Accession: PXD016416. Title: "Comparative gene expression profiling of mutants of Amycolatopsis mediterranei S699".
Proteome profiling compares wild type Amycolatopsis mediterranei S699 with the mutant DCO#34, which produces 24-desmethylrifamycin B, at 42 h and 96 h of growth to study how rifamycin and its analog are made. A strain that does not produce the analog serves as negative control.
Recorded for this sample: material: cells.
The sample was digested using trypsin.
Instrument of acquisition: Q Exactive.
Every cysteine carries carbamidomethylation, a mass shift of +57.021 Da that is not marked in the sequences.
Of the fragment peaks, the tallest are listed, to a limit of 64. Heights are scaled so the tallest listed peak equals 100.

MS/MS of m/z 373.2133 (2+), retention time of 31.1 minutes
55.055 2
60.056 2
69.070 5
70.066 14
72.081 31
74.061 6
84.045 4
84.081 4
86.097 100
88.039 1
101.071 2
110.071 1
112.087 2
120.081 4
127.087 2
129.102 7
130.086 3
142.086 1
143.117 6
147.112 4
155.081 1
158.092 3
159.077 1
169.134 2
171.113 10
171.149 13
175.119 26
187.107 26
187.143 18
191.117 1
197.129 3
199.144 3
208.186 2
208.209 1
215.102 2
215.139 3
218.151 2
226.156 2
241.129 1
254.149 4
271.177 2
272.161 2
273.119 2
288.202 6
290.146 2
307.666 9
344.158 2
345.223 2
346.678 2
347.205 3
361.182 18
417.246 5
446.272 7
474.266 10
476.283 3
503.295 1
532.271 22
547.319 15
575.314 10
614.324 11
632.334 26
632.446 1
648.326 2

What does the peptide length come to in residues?
7 residues in total.

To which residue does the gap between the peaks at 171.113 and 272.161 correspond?
The separation is 101.048, consistent with threonine (T) at residue mass 101.048.

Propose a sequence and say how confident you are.
IGTIADR (high, 99%)

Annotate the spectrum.
74.061 (imm. T), 86.097 (imm. L/I), 88.039 (imm. D), 112.087 (imm. R-NH3), 143.117 (a2), 158.092 (y1-NH3), 159.077 (GT internal), 171.113 (b2), 175.119 (y1), 187.143 (TI-CO internal), 197.129 (TI-H2O internal), 215.139 (TI internal), 254.149 (b3-H2O), 272.161 (b3), 273.119 (y2-NH3), 290.146 (y2), 307.666 (y6-H2O^2), 344.158 (y3-NH3), 361.182 (y3), 474.266 (y4), 575.314 (y5), 614.324 (y6-H2O), 632.334 (y6)